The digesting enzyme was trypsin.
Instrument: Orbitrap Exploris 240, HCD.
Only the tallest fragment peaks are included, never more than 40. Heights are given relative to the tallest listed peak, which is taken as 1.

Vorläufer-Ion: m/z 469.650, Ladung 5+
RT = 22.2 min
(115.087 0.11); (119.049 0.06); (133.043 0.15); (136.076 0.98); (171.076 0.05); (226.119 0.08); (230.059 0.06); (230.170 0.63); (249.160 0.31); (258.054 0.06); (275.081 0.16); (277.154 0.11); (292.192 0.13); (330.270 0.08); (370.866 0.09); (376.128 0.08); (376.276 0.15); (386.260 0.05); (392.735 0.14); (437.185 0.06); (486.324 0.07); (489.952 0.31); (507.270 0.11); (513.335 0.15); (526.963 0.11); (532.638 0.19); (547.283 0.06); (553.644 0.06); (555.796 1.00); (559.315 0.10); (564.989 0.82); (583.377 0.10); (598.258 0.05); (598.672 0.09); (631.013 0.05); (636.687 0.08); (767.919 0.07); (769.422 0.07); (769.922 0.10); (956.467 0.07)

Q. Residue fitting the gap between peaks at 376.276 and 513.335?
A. The observed gap, 137.059, agrees with the residue mass of histidine (H), 137.059.

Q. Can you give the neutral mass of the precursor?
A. M = (m/z − 1.00728) × 5 = 2343.214 Da.

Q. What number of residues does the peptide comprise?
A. Residues: 15.

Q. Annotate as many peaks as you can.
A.
133.043 imm(C(cam))
136.076 imm(Y)
226.119 internal PQ
230.170 cleaved tag
249.160 a2
275.081 internal C(+57.02)N
277.154 b2
370.866 y7 3+
376.128 internal C(+57.02)NT
376.276 y1
392.735 y4 2+
437.185 b3
486.324 internal QK(+229.16)
489.952 y8 3+
507.270 y6 2+
513.335 y2
532.638 y9 3+
547.283 y7-NH3 2+
555.796 y7 2+
564.989 y10 3+
583.377 internal PQK(+229.16)
598.258 internal PNDRD
598.672 y11 3+
636.687 y12 3+

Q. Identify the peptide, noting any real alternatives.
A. YLC(+57.02)NTPQK(+229.16)PNDRDHK(+229.16) - confident